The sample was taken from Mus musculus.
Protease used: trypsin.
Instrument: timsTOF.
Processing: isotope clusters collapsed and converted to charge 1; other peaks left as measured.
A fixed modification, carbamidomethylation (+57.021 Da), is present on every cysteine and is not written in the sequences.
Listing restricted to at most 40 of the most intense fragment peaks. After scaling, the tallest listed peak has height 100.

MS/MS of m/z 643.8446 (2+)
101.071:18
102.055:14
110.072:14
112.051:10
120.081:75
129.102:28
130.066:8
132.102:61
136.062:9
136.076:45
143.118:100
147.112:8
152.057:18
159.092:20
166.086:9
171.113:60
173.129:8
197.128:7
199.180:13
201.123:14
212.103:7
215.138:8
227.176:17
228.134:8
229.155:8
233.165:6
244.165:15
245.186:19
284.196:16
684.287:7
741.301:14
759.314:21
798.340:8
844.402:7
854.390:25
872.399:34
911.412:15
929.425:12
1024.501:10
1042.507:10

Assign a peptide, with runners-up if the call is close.
1) GLGTDEDAIIGIL, 98%

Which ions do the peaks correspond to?
143.118 -> a2, 132.102 -> y1, 171.113 -> b2, 872.399 -> b9, 854.390 -> b9-H2O, 759.314 -> b8, 245.186 -> y2, 227.176 -> y2-H2O, 284.196 -> y3-H2O, 102.055 -> imm E, 741.301 -> b8-H2O, 1024.501 -> b11-H2O, 1042.507 -> b11, 228.134 -> b3, 844.402 -> a9

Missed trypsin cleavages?
Missed cleavages: none.

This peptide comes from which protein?
Annexin A4 (Anxa4, P97429), residues 29 to 41.